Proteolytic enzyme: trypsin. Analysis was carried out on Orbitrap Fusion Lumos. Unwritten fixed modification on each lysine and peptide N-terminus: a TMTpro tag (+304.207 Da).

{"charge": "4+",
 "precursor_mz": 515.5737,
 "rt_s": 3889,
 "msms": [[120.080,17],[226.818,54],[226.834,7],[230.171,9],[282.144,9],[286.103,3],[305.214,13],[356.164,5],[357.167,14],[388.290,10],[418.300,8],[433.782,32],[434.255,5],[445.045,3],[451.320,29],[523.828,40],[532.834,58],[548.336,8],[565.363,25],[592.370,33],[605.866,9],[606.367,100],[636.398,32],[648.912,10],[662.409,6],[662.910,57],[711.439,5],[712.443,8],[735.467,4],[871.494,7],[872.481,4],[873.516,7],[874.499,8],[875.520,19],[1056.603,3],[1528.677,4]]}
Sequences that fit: {"EKPTFLVANK": "high, 99%"}
Modified residues: only the fixed ones | Molecular formula: C77[13C]21H162N16[15N]6O24 | Mass error: -0.1 ppm | Matched intensity: 65% | Cleavages seen: 8 of 9 | Neutral mass: 2058.266 Da
Fragment matches: 120.080 immonium F, 305.214 whole tag, 433.782 b2++, 434.255 b1, 451.320 y1, 523.828 b4-H2O++, 532.834 b4++, 548.336 y2-NH3, 565.363 y2, 606.367 b5++, 636.398 y3, 662.910 b6++, 712.443 b7++, 735.467 y4